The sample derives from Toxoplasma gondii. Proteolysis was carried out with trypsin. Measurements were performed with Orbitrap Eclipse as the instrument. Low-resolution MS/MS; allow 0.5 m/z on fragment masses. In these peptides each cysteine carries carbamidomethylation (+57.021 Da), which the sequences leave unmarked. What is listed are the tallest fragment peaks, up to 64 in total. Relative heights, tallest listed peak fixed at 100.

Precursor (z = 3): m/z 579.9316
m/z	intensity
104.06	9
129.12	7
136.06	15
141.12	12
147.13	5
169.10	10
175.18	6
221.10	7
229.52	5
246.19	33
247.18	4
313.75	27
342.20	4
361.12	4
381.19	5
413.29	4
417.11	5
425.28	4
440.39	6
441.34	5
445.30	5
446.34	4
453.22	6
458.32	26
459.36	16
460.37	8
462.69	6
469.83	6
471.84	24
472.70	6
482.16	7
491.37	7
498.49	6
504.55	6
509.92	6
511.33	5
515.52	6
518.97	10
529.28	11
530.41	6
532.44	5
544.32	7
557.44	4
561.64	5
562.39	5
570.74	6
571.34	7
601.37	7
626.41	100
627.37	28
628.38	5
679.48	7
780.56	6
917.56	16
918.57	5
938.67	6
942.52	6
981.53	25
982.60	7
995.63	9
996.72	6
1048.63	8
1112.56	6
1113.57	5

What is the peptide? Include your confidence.
GPM[Oxidation]GHVGGGTGGMPAPDAR, 95%

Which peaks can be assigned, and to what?
104.06 Imm-M
175.18 y1
246.19 y2
313.75 y6 2+
458.32 y4
462.69 b11 2+
491.37 b12 2+
511.33 y5-H2O
515.52 y11 2+
529.28 y5
626.41 y6
627.37 y6 iso1
981.53 b12
982.60 b12 iso1
1112.56 b13
1113.57 b13 iso1

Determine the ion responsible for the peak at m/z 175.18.
Identity of m/z 175.18: y1 - the last residue (R), charge 1+.

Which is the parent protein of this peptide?
Uncharacterized protein (TGME49_232130, A0A125YLA3), residues 148 to 166.